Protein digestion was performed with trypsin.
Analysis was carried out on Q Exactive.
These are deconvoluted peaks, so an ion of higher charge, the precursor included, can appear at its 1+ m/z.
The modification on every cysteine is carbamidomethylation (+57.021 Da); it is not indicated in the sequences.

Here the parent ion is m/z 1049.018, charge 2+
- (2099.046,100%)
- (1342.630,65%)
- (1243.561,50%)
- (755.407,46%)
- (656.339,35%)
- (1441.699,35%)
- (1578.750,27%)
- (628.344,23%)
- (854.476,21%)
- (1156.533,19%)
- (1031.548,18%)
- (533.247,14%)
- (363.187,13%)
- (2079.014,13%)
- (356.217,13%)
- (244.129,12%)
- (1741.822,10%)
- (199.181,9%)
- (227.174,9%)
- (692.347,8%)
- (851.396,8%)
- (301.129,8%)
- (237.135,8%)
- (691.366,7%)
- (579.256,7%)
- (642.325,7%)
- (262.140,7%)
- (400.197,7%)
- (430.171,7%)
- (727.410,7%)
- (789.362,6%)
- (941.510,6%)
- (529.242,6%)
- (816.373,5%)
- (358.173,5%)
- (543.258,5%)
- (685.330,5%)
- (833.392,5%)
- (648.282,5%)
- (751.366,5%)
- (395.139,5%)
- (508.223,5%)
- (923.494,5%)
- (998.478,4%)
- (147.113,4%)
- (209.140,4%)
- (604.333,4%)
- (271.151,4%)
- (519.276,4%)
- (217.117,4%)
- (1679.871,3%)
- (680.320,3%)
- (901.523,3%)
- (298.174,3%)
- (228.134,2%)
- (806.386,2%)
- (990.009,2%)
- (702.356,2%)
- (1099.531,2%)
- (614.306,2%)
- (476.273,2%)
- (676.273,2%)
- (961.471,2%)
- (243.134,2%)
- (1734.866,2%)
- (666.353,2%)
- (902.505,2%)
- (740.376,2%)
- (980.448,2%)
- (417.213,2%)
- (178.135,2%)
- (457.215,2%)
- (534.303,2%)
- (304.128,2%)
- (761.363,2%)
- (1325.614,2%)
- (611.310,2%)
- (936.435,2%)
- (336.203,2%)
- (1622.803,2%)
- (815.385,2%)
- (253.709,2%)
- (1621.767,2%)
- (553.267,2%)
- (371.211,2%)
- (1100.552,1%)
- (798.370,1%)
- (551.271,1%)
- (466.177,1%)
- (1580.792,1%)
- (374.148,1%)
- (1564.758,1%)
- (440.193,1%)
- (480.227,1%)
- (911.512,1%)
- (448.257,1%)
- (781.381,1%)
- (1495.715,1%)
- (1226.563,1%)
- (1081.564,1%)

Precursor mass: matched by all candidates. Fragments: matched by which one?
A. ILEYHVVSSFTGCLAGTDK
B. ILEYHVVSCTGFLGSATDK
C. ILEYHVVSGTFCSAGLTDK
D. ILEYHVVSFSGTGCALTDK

Result: C, ILEYHVVSGTFCSAGLTDK.

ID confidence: 99%
Ions assigned:
- y1, 147.11
- a2, 199.18
- internal-HV-CO, 209.14
- b2, 227.17
- internal-HV, 237.14
- internal-LE, 243.13
- y2-H2O, 244.13
- y2, 262.14
- internal-YH, 301.13
- internal-HVV, 336.20
- b3, 356.22
- y3, 363.19
- internal-FCS, 395.14
- internal-YHV, 400.20
- internal-EYH, 430.17
- internal-GTFC, 466.18
- y4, 476.27
- b4, 519.28
- internal-EYHV, 529.24
- internal-LEYH, 543.26
- y6, 604.33
- a5, 628.34
- b5, 656.34
- y7, 691.37
- a6, 727.41
- b6, 755.41
- y15-NH3^2, 781.38
- y8-H2O, 833.39
- y8, 851.40
- b7, 854.48
- b8-H2O, 923.49
- b8, 941.51
- y9-H2O, 980.45
- b10-H2O, 1081.56
- y11, 1156.53
- y12, 1243.56
- y13-NH3, 1325.61
- y13, 1342.63
- y14, 1441.70
- b14, 1564.76
- y15, 1578.75
- b15, 1621.77
- b16, 1734.87
- y16, 1741.82